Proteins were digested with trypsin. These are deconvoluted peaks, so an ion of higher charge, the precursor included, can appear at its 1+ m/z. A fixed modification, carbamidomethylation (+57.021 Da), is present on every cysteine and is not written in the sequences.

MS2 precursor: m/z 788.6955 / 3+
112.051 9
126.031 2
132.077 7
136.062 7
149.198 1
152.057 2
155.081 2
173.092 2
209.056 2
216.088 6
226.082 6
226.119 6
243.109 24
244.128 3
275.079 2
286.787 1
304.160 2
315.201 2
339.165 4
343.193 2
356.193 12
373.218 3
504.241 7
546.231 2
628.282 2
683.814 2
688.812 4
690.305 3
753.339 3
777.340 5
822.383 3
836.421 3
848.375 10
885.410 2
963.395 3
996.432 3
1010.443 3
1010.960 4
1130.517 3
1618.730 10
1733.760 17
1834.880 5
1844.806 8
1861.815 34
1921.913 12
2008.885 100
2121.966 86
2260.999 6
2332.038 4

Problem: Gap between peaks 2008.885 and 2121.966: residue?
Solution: Gap of 113.081 observed, consistent with residue mass 113.084 for leucine or isoleucine (L/I).

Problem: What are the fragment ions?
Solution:
304.160,y2
504.241,y4
690.305,y6
777.340,y7
848.375,y8
963.395,y9
546.231,y10²⁺
688.812,y12²⁺
1618.730,y14
1733.760,y15
1861.815,y16
2008.885,y17
2121.966,y18
243.109,b2
356.193,b3
1844.806,y16-NH3
996.432,y17-NH3²⁺
226.082,b2-NH3
339.165,b3-NH3

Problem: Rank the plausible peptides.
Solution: {"NQLFQDLEREQDASADAEER": "99%"}

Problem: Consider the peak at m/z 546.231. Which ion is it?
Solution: The identity of the m/z 546.231 peak is y10²⁺: the last 10 residues (QDASADAEER), charge 2+.